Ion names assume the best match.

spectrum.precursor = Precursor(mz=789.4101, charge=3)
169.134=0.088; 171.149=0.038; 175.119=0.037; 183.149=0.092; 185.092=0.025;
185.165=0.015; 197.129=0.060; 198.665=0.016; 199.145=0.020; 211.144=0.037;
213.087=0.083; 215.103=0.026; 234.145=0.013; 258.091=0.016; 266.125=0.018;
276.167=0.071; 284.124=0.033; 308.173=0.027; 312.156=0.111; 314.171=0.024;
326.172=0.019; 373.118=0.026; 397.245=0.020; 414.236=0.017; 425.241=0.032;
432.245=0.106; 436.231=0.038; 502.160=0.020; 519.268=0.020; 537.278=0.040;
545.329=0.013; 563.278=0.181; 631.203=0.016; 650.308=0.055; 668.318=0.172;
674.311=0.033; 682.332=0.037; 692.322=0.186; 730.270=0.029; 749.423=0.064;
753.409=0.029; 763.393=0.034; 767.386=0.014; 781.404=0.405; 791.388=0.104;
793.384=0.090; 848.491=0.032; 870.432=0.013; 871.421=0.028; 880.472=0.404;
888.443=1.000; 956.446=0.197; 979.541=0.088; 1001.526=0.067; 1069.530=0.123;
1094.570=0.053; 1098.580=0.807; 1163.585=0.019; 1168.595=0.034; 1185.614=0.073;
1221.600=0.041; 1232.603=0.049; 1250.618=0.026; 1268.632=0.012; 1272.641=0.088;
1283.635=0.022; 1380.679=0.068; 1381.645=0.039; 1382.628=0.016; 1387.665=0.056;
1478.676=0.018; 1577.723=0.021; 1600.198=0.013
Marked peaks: 888.44 y8; 1098.58 y10; 781.40 b7; 880.47 b8; 692.32 y6; 563.28 y5; 668.32 b6; 791.39 y7; 183.15 int(PL-CO); 1272.64 y12; 169.13 int(PV-CO); 979.54 b9; 1185.61 y11; 276.17 y2; 1001.53 y9; 197.13 int(PV); 1387.67 y13; 650.31 b6-H2O; 1094.57 b10; 537.28 b5; 436.23 b4; 175.12 y1; 211.14 int(PL); 763.39 b7-H2O; 1168.60 y11-NH3; 674.31 y6-H2O; 753.41 a7; 871.42 y8-NH3; 308.17 b3; 215.10 int(VD); 1250.62 b12-H2O; 185.09 int(SP); 314.17 int(VVD); 519.27 b5-H2O; 326.17 int(PVE); 1163.59 b11-H2O; 266.13 int(HQ); 870.43 y8-H2O; 1268.63 b12
Candidates, best first: {"VAHQTMIVVDSSPLPVEGTETR": 0.99}
Modified residues: none | Formula: C101H168N28O35S | Cleavages seen: 17 of 21 | Protein: Jab1/MPN domain metalloenzyme (M67 family) (A0A3Q0KLT6) | Residues: 107-128 | Species: Schistosoma mansoni | Order not fixed by the main ion series: V1-H3, G18-E20
Further peaks fit a co-eluting peptide: VVPDVIYTQPYER (2+, m/z 789.91): 199.15 b2; 793.38 y6; 956.45 y7; 1069.53 y8; 1283.64 y10; 1380.68 y11

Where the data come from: Sample source (organism): Schistosoma mansoni. Sample conditions: material: esophageal fragment; time: adult, 45 days after mouse infection. The enzyme used for digestion was trypsin.